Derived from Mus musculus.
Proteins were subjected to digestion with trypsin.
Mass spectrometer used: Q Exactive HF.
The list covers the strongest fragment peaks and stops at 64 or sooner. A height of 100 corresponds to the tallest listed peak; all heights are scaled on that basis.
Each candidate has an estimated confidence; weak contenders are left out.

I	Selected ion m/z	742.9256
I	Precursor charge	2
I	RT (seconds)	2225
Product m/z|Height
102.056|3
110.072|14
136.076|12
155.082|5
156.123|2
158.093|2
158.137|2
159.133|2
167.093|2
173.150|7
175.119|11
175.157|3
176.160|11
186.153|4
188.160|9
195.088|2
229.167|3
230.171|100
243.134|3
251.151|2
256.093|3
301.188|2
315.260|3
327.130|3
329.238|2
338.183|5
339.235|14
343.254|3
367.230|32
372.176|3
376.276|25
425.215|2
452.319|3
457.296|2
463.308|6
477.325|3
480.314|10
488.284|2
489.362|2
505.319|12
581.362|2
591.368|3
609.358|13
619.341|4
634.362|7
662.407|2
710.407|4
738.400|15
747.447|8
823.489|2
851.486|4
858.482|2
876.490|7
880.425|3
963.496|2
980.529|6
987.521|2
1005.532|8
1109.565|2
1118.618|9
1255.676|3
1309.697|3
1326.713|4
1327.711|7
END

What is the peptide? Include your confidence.
[TMT6plex]-HLEELEEK[TMT6plex], probability 99%

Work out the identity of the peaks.
102.056 (immonium E) | 110.072 (immonium H) | 230.171 (tag ion) | 243.134 (internal LE) | 339.235 (a1) | 367.230 (b1) | 372.176 (internal LEE) | 376.276 (y1) | 452.319 (a2) | 480.314 (b2) | 505.319 (y2) | 581.362 (a3) | 609.358 (b3) | 634.362 (y3) | 710.407 (a4) | 738.400 (b4) | 747.447 (y4) | 823.489 (a5) | 851.486 (b5) | 858.482 (y5-H2O) | 876.490 (y5) | 980.529 (b6) | 987.521 (y6-H2O) | 1005.532 (y6) | 1109.565 (b7) | 1118.618 (y7)

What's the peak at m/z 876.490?
The annotation at m/z 876.490 is y5, which stands for the last 5 residues (ELEEK), charge 1+.

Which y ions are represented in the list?
y1, y2, y3, y4, y5, y6 and y7.

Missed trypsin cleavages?
None were missed.